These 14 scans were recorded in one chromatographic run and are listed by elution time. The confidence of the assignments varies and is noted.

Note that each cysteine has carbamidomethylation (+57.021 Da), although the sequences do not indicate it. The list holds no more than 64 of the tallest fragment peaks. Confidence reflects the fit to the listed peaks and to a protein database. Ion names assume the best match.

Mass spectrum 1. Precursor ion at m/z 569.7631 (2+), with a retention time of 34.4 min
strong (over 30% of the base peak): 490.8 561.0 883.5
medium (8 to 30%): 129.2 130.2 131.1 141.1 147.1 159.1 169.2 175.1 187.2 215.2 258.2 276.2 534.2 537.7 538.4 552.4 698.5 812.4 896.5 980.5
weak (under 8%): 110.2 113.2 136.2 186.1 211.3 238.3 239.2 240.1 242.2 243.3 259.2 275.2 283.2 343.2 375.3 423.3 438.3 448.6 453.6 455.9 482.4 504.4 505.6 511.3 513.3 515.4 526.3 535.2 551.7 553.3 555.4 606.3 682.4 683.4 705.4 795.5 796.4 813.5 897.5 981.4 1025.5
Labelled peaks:
y(8)++: 490.8
prec-H2O++: 561.0
y(7)+: 883.5
y(6)+: 812.4
y(1)+: 147.1
y(8)+: 980.5
a(2)+: 131.1
y(1)-H2O+: 129.2
b(2)-H2O+: 141.1
y(2)+: 276.2
b(2)+: 159.1
y(9)++: 534.2
y(4)+: 538.4
y(2)-H2O+: 258.2
y(5)+: 698.5
y(6)+ iso1: 813.5
y(3)+: 375.3
immonium Y: 136.2
b(5)-H2O+: 423.3
b(3)-H2O+: 238.3
y(8)+ iso1: 981.4
ID: ASPANCYVEK
Confidence: almost certain
Runners-up: none

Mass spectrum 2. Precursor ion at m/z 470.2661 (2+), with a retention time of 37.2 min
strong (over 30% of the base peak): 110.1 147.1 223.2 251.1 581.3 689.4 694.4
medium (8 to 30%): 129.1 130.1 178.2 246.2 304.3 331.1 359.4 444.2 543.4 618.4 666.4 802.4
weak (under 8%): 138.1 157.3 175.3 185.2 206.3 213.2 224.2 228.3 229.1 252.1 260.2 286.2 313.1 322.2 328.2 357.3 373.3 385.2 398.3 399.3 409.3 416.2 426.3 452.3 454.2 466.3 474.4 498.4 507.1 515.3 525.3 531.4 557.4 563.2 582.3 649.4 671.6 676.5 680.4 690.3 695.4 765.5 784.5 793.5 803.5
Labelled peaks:
a(2)+: 223.2
y(7)+: 689.4
b(2)+: 251.1
y(1)+: 147.1
b(6)+: 581.3
b(7)+: 694.4
y(1)-NH3+: 130.1
y(8)+: 802.4
y(1)-H2O+: 129.1
y(2)+: 246.2
a(7)+: 666.4
y(6)+: 618.4
b(3)-H2O+: 304.3
y(3)+: 359.4
b(8)+: 793.5
y(7)+ iso1: 690.3
b(3)+: 322.2
b(6)-H2O+: 563.2
a(8)+: 765.5
b(7)+ iso1: 695.4
y(5)+: 531.4
b(4)+: 409.3
b(5)+: 466.3
b(6)+ iso1: 582.3
y(4)+: 474.4
y(8)+ iso1: 803.5
ID: HIASGDLVK
Confidence: almost certain
Runners-up: none

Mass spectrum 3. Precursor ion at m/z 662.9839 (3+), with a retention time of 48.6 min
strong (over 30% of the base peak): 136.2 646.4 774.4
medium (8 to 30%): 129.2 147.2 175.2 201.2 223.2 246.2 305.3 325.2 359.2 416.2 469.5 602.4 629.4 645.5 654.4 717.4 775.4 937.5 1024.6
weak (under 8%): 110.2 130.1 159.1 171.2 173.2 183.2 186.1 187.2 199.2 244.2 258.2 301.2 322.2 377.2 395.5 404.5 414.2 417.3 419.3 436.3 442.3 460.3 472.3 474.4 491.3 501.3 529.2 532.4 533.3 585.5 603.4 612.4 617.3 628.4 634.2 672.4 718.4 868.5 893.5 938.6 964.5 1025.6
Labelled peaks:
immonium Y: 136.2
y(7)+: 774.4
y(7)+ iso1: 775.4
y(8)+: 937.5
y(1)-H2O+: 129.2
y(5)+: 602.4
y(9)+: 1024.6
y(1)+: 147.2
y(8)++: 469.5
y(3)+ or y(6)++: 359.2
b(7)-H2O+: 654.4
y(2)+: 246.2
y(6)+: 717.4
y(8)+ iso1: 938.6
b(2)+: 186.1
y(9)+ iso1: 1025.6
b(3)+: 301.2
b(5)+: 501.3
y(4)+: 474.4
b(4)+: 414.2
y(5)+ iso1: 603.4
y(6)+ iso1: 718.4
b(7)+: 672.4
ID: GKDISNGYGASYGDQDIVK
Confidence: almost certain
Runners-up: none

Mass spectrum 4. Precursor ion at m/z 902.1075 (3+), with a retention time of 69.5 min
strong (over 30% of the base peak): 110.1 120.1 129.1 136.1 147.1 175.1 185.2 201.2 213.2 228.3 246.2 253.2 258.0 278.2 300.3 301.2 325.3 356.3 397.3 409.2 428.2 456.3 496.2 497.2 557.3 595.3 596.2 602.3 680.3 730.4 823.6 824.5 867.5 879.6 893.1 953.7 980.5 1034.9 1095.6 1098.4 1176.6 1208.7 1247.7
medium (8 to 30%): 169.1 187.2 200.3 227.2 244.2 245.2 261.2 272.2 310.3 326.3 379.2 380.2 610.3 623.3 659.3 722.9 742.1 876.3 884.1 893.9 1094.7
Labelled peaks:
y(5)+: 602.3
y(6)+: 730.4
y(10)+: 1176.6
y(11)+: 1247.7
y(7)+: 867.5
y(18)++: 1034.9
y(17)++: 953.7
y(1)+: 175.1
immonium H: 110.1
y(8)+: 980.5
b(5)-NH3+: 456.3
immonium Y: 136.1
b(18)+++: 659.3
ID: GGLMNYYGTTYHVAPVIHQPGICR
Confidence: almost certain
Runners-up: none

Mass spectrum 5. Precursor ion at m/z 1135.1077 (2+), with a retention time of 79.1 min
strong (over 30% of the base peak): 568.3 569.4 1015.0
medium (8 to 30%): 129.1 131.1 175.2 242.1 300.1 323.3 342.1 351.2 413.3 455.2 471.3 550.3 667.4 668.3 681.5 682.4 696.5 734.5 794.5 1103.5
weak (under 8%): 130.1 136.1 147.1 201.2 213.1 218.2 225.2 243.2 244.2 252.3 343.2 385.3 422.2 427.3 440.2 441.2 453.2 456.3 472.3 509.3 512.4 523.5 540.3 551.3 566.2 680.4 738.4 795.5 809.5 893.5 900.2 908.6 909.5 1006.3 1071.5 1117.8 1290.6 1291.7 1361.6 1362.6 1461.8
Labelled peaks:
y(6)+: 568.3
y(6)+ iso1: 569.4
y(19)++: 1015.0
y(7)+: 681.5
b(2)+: 242.1
y(5)+: 471.3
y(3)-NH3+: 300.1
y(7)+ iso1: 682.4
y(1)-H2O+: 129.1
b(6)+: 696.5
y(2)+: 218.2
y(5)+ iso1: 472.3
y(1)+: 147.1
y(9)+: 909.5
y(5)-H2O+: 453.2
b(7)+: 809.5
b(2)-NH3+: 225.2
y(2)-NH3+: 201.2
b(5)-NH3+: 566.2
y(13)+: 1361.6
y(12)+: 1290.6
ID: IQPDEILVAHDELDLPPGVAK
Confidence: almost certain
Runners-up: none

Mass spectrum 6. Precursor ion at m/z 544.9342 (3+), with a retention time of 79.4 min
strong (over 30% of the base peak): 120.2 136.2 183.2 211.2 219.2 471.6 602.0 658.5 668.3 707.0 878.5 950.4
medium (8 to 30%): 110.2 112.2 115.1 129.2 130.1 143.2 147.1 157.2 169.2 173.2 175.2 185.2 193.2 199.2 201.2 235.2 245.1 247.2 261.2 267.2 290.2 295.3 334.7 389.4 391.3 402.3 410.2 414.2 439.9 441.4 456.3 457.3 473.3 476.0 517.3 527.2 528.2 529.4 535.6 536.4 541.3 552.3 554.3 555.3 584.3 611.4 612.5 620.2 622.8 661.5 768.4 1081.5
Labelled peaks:
immonium F: 120.2
immonium Y: 136.2
y(8)+: 950.4
b(5)+: 552.3
y(1)+: 147.1
y(9)++: 541.3
y(9)+: 1081.5
y(1)-H2O+: 129.2
b(3)+: 290.2
a(2)+: 115.1
y(10)++: 622.8
b(2)+: 143.2
immonium H: 110.2
y(8)++: 476.0
ID: AAFVYMGDFYHLAK
Confidence: highly likely
Runners-up: none

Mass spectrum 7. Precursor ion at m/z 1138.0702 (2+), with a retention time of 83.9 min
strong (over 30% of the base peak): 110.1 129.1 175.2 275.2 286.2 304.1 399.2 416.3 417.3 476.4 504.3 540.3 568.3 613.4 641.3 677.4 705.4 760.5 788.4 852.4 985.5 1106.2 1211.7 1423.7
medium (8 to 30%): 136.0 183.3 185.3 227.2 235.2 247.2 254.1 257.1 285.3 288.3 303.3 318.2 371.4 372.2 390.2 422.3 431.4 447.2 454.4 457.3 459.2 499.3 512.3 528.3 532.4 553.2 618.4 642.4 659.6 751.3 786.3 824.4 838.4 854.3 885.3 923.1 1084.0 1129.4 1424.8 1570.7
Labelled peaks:
y(3)+: 416.3
b(6)+: 705.4
y(12)+: 1423.7
b(5)+: 568.3
y(10)+: 1211.7
y(1)+: 175.2
a(5)+: 540.3
b(7)+: 852.4
y(3)-NH3+: 399.2
y(3)+ iso1: 417.3
immonium H: 110.1
y(2)-NH3+: 286.2
y(8)+: 985.5
y(15)++: 923.1
b(3)+: 318.2
b(4)+: 431.4
prec-H2O++: 1129.4
y(6)+: 751.3
y(12)+ iso1: 1424.8
y(2)+: 303.3
y(13)+: 1570.7
immonium Y: 136.0
y(7)+: 838.4
a(7)+: 824.4
ID: LGM(+15.99)LHHFPDLLFSGYDIQR
Confidence: almost certain
Runners-up: none

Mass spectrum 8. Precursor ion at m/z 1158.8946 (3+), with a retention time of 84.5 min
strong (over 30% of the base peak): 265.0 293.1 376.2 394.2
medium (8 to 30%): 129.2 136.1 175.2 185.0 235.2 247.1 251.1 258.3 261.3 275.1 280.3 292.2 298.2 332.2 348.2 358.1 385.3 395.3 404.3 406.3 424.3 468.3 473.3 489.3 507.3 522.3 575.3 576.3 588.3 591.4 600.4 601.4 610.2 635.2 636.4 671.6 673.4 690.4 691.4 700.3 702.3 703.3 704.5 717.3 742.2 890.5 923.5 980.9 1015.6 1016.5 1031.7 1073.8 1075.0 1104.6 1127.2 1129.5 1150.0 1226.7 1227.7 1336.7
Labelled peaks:
b(3)-H2O+: 376.2
b(3)+: 394.2
a(2)+: 265.0
b(2)+: 293.1
b(2)-H2O+: 275.1
y(3)+: 385.3
immonium Y: 136.1
b(4)-H2O+: 489.3
b(3)+ iso1: 395.3
b(17)++: 980.9
y(5)+: 635.2
b(4)+: 507.3
y(4)+: 522.3
y(1)-H2O+: 129.2
y(17)++: 1031.7
b(6)-H2O+: 673.4
ID: (+42.01)-SYTLPSLPYAYDALEPHFDKQTMEIHHTK
Confidence: highly likely
Runners-up: none

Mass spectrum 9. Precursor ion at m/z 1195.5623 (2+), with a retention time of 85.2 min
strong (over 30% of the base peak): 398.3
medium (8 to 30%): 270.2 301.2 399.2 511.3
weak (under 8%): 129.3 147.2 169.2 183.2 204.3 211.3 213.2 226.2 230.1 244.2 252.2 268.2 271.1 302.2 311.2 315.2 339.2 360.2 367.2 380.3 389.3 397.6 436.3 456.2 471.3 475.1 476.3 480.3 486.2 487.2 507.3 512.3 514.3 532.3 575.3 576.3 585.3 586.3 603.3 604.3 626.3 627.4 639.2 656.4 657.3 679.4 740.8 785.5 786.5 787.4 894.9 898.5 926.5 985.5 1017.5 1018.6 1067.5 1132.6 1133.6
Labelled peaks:
y(4)+: 398.3
b(3)+: 270.2
y(3)+: 301.2
y(5)+: 511.3
b(6)+: 603.3
y(4)-H2O+: 380.3
b(5)-H2O+: 514.3
y(7)+: 786.5
b(5)+: 532.3
a(4)+: 389.3
b(6)-H2O+: 585.3
b(3)-H2O+: 252.2
y(1)+: 147.2
y(9)+: 985.5
y(10)+: 1132.6
y(6)+: 626.3
y(2)+: 204.3
a(9)+: 898.5
b(9)+: 926.5
a(6)+: 575.3
b(6)+ iso1: 604.3
a(8)+: 785.5
ID: GPDFDAPILM(+15.99)NAFAQCDIPPGK
Confidence: almost certain
Runners-up: none

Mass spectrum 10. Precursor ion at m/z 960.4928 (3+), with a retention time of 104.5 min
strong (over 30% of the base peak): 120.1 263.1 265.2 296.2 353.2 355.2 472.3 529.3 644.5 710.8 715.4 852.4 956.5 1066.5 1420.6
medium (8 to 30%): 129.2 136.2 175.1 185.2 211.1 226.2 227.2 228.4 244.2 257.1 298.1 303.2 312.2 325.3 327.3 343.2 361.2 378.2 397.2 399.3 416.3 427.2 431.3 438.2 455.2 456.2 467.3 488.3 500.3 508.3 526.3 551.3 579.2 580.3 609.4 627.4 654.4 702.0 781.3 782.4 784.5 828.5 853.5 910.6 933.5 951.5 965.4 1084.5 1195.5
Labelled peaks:
immonium F: 120.1
y(5)+: 644.5
y(6)+: 715.4
y(4)+: 529.3
b(2)+: 265.2
y(8)+: 956.5
y(1)+: 175.1
y(7)+: 828.5
immonium Y: 136.2
y(2)+: 303.2
y(9)+: 1084.5
b(12)-H2O++: 654.4
y(3)+: 416.3
y(16)++: 933.5
b(3)+: 378.2
b(7)+: 784.5
y(5)-NH3+: 627.4
ID: TYIMAFGETPLTDVQQQQLADLLQR
Confidence: almost certain
Runners-up: none

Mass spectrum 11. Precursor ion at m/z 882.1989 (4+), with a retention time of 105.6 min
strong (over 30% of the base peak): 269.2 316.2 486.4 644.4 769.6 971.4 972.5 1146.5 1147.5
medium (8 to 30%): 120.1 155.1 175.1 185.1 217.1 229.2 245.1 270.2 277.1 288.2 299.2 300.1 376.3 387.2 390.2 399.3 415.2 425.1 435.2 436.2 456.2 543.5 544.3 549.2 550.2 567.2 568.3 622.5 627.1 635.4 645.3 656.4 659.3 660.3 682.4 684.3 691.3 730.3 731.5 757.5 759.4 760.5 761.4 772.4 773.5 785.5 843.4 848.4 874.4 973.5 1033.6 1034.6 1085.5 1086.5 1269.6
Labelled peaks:
y(14)++: 769.6
y(8)+: 971.4
y(8)+ iso1: 972.5
y(8)++: 486.4
b(10)+: 1146.5
y(5)+: 644.4
b(10)+ iso1: 1147.5
y(11)++: 635.4
y(9)+: 1085.5
immonium F: 120.1
b(2)+: 277.1
y(3)+: 387.2
y(6)+: 759.4
b(9)+: 1033.6
b(13)++: 731.5
y(1)+: 175.1
y(9)+ iso1: 1086.5
b(11)++: 622.5
b(6)+: 691.3
y(11)+: 1269.6
b(9)+ iso1: 1034.6
y(7)+: 874.4
y(2)+: 288.2
y(5)+ iso1: 645.3
b(3)+: 390.2
y(9)++: 543.5
ID: FELTSIKDVLPFAVEDAIPGNPSNPDDQEVIR
Confidence: almost certain
Runners-up: none

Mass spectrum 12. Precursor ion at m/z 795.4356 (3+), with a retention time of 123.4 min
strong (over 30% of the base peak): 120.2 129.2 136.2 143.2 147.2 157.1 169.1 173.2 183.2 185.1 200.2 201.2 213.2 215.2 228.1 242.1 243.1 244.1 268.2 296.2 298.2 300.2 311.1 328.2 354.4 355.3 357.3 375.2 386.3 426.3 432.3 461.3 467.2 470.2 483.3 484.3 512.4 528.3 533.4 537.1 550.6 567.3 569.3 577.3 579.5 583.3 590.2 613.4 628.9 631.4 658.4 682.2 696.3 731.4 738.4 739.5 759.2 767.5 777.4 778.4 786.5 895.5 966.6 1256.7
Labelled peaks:
y(11)+: 1256.7
y(11)++: 628.9
b(7)+: 658.4
b(13)++: 613.4
a(2)+: 173.2
y(5)+: 577.3
y(1)+: 147.2
ID: (+42.01)-ASISSLGVGSNLPLDQLLTDLTK
Confidence: about even
Runners-up: none

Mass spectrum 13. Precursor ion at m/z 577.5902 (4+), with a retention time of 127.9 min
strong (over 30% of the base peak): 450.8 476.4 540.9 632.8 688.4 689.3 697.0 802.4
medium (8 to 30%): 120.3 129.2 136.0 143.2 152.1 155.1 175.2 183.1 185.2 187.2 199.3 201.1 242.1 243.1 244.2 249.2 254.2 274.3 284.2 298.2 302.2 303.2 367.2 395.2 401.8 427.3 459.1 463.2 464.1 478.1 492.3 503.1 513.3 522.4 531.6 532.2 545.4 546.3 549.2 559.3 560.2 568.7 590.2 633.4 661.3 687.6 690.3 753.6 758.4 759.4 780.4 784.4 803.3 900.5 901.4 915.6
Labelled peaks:
y(11)++: 632.8
y(12)++: 697.0
y(8)++: 476.4
b(7)+: 802.4
b(6)+: 689.3
y(9)++: 540.9
b(5)+: 590.2
b(6)+ iso1: 690.3
y(13)++: 753.6
immonium Y: 136.0
b(7)+ iso1: 803.3
b(8)+: 915.6
y(1)+: 175.2
b(7)-H2O+ or b(14)++: 784.4
b(3)+: 298.2
ID: SPIEYVLIQLAEPLLSPIRR
Confidence: almost certain
Runners-up: none

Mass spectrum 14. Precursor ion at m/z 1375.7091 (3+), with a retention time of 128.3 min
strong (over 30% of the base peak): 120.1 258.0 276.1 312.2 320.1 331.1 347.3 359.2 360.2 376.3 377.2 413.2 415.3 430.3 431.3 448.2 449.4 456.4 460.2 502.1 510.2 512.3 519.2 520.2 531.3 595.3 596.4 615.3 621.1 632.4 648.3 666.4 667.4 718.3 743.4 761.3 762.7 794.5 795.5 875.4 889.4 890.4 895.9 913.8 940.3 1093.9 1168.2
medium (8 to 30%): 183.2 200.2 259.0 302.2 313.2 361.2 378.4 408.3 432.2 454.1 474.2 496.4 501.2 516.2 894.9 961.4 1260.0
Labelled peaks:
b(2)+: 276.1
y(4)+ or b(4)+: 448.2
immonium F: 120.1
b(7)+: 794.5
b(5)+: 595.3
b(3)+: 377.2
b(6)+: 666.4
y(8)+: 875.4
y(21)++: 1168.2
y(23)++: 1260.0
b(9)-NH3+: 961.4
ID: FQTAFAQLADNLQSALAPILADHHFPAM(+15.99)LTAEQVSTLK
Confidence: highly likely
Runners-up: none

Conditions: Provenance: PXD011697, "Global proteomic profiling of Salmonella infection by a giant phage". Sample source (organism): Salmonella phage SPN3US. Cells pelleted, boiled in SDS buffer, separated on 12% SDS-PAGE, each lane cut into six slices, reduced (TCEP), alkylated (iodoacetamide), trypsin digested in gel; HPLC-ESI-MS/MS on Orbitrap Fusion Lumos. Experimental condition: material: cells; medium: M9CA medium with glucose. The protease here was trypsin. The mass spectrometer used for acquisition was Orbitrap Fusion Lumos. Fragment m/z values are accurate only to about 0.5.